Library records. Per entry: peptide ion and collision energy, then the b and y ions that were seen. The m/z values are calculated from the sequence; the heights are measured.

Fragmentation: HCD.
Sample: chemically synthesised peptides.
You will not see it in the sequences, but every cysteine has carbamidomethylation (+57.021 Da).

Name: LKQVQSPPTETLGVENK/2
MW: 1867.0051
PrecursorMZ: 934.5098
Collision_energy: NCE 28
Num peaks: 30
242.19 16 b2
261.16 15 y2
370.24 27 b3
390.20 12 y3
469.31 17 b4
489.27 4 y4
546.29 14 y5
592.81 8 y11 2+
597.37 18 b5
659.37 8 y6
684.40 42 b6
690.38 2 b13 2+
760.42 12 y7
781.46 4 b7
804.44 2 b15 2+
813.92 10 y15 2+
877.97 10 y16 2+
889.46 2 y8
1087.56 12 y10
1108.60 5 b10
1184.62 100 y11
1209.65 2 b11
1271.65 46 y12
1322.73 6 b12
1379.75 2 b13
1399.71 15 y13
1478.82 7 b14
1498.77 13 y14
1607.86 4 b15
1626.83 2 y15

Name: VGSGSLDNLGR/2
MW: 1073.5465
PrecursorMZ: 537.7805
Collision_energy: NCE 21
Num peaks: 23
157.10 31 b2
175.12 4 y1
232.14 26 y2
244.13 24 b3
301.15 13 b4
345.22 9 y3
387.71 4 y7 2+
388.18 11 b5
416.22 6 y8 2+
459.27 23 y4
459.74 100 y9 2+
488.25 61 y10 2+
501.27 13 b6
574.29 70 y5
616.29 11 b7
687.38 47 y6
730.34 3 b8
774.41 34 y7
831.43 41 y8
843.42 9 b9
900.44 4 b10
918.46 43 y9
975.49 53 y10

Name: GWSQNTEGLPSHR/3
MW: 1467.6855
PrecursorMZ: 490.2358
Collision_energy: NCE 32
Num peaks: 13
175.12 11 y1
244.11 27 b2
248.63 22 y4 2+
312.18 6 y2
399.21 11 y3
496.26 100 y4
505.75 4 y9 2+
609.35 7 y5
613.30 9 y11 2+
666.37 37 y6
795.41 19 y7
896.46 13 y8
1010.50 18 y9

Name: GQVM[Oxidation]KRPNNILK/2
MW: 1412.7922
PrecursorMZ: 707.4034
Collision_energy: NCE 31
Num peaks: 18
147.11 42 y1
186.09 83 b2
260.20 58 y2
285.16 33 b3
432.19 8 b4
521.27 42 b9 2+
565.33 8 y9 2+
577.81 83 b10 2+
614.86 17 y10 2+
634.35 100 b11 2+
698.42 50 y6
716.39 33 b6
854.52 25 y7
982.62 17 y8
1041.53 8 b9
1129.65 8 y9
1154.61 25 b10
1267.69 8 b11

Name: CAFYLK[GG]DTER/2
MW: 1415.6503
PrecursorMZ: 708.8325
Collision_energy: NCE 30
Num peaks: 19
175.12 12 y1
232.08 77 b2
304.16 3 y2
379.14 87 b3
405.21 19 y3
438.23 6 y6 2+
519.76 9 y7 2+
520.24 31 y4
542.21 11 b4
593.30 18 y8 2+
628.82 2 y9 2+
655.29 3 b5
762.37 70 y5
875.46 83 y6
897.43 4 b6
1012.46 2 b7
1038.52 100 y7
1185.59 72 y8
1256.63 7 y9

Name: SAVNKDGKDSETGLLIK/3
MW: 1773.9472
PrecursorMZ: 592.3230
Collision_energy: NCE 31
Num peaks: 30
147.11 32 y1
159.08 44 b2
258.14 11 b3
260.20 16 y2
372.19 2 b4
373.28 9 y3
458.23 5 b9 2+
486.36 2 y4
500.28 4 b5
543.39 12 y5
552.32 3 y10 2+
566.27 3 b11 2+
580.83 23 y11 2+
615.31 5 b6
616.79 2 b12 2+
638.34 42 y12 2+
644.43 28 y6
645.30 7 b13 2+
701.84 7 b14 2+
702.39 8 y13 2+
758.39 6 b15 2+
759.41 100 y14 2+
773.48 14 y7
800.43 10 b8
808.95 94 y15 2+
844.46 12 y16 2+
860.51 18 y8
975.54 25 y9
1160.65 5 y11
1275.68 6 y12

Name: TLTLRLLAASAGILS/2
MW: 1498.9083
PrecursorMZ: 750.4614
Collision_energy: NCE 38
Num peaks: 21
106.05 2 y1
215.14 12 b2
219.13 24 y2
316.19 4 b3
406.27 2 b7 2+
441.79 5 b8 2+
477.31 3 b9 2+
520.83 2 b10 2+
556.35 2 b11 2+
584.86 2 b12 2+
585.37 8 b5
698.46 5 b6
811.54 15 b7
882.58 15 b8
953.61 15 b9
1040.65 9 b10
1071.65 1 y11
1111.68 5 b11
1168.70 100 b12
1281.79 14 b13
1285.78 2 y13